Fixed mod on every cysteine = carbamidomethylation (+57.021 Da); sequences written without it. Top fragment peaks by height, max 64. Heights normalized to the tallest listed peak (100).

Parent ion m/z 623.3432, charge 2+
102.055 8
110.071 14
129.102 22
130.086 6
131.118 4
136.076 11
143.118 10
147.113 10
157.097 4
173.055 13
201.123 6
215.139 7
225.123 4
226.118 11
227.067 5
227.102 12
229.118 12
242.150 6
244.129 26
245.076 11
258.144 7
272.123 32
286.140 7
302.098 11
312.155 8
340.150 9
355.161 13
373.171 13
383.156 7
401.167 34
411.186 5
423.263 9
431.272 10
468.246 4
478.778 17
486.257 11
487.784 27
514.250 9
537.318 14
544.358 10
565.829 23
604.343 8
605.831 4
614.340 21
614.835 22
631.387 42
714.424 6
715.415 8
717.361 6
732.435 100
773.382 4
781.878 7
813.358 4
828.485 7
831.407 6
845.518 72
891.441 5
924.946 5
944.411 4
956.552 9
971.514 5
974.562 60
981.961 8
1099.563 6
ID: N[Deamidated]GVELTSLRQK [99%]
Chemical formula: C52H92N16O19 | Calculated mass: 1244.6725 Da | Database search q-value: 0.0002 | Source protein: GRIP1-associated protein 1 (GRIPAP1, Q4V328) | Residues: 34-44
Identified fragments: 732.44 is y6; 845.52 is y7; 974.56 is y8; 631.39 is y5; 401.17 is b4; 272.12 is b3; 487.78 is y8++; 244.13 is a3; 565.83 is y10++; 614.84 is prec-NH3++; 129.10 is y1-H2O; 614.34 is prec-H2O++; 478.78 is y8-H2O++; 537.32 is y9++; 373.17 is a4; 173.06 is b2; 229.12 is int(VE); 486.26 is b9++; 544.36 is y4; 431.27 is y3; 147.11 is y1; 514.25 is b5; 423.26 is y7++; 956.55 is y8-H2O; 102.06 is imm(E); 715.42 is y6-NH3; 215.14 is int(LT); 286.14 is int(GVE); 828.49 is y7-NH3; 383.16 is b4-H2O; 258.14 is y2-NH3; 201.12 is int(SL); 130.09 is y1-NH3; 714.42 is y6-H2O; 1099.56 is b10; 971.51 is b9; 157.10 is int(GV)

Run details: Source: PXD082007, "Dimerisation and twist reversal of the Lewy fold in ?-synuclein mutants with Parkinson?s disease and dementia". organism=Homo sapiens. Experimental condition: material: brain; extract: sarkosyl-insoluble fraction; clinical group: Parkinson's disease; method: label-free LC-MS/MS, Q Exactive Plus. enzyme=trypsin. Acquired with HCD fragmentation.